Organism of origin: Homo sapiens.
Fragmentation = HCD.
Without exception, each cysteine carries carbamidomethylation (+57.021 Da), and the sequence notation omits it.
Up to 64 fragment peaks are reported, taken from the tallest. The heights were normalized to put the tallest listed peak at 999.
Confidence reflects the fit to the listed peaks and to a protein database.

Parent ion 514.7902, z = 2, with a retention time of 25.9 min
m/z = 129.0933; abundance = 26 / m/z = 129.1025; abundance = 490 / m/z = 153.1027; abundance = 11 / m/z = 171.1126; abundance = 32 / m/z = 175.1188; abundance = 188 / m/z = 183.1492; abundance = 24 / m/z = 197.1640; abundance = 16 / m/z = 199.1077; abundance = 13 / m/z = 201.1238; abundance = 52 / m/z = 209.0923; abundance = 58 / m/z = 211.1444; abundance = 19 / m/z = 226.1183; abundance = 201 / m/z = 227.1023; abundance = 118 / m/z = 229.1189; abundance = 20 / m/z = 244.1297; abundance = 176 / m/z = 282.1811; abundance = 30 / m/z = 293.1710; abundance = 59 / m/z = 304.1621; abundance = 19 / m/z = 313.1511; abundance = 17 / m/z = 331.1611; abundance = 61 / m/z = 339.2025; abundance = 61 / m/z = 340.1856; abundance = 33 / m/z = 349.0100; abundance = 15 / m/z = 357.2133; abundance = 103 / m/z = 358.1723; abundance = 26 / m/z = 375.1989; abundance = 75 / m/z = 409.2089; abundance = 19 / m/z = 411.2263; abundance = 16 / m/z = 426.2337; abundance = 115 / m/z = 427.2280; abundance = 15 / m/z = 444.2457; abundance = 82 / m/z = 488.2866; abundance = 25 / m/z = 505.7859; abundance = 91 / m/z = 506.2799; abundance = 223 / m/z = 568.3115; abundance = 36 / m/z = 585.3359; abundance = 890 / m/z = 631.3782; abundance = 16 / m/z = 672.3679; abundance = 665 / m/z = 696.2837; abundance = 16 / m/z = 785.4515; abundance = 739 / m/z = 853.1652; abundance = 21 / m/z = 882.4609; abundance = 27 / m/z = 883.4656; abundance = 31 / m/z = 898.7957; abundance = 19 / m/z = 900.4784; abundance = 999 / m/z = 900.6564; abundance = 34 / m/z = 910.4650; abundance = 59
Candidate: KDLSPIAER [confident, 99%]
Molecular formula: C44H77N13O15 | Calculated monoisotopic mass: 1027.5662 Da | Intensity explained: 84% | Source protein: Voltage-gated potassium channel subunit beta-1 (KCNAB1, Q14722) | Position in protein: 342-350 | Organism: Homo sapiens | Stretches of unproven order: none
Marked peaks:
175.12  y1
304.16  y2
375.20  y3
488.29  y4
585.34  y5
293.17  y5++
672.37  y6
785.45  y7
900.48  y8
244.13  b2
357.21  b3
444.25  b4
358.17  y3-NH3
568.31  y5-NH3
882.46  y8-H2O
226.12  b2-H2O
227.10  b2-NH3
339.20  b3-H2O
340.19  b3-NH3
426.23  b4-H2O
505.79  parent-H2O++
506.28  parent-NH3++
183.15  int PI-CO
201.12  int LS
211.14  int PI
229.12  int DL
282.18  int PIA
411.23  int PIAE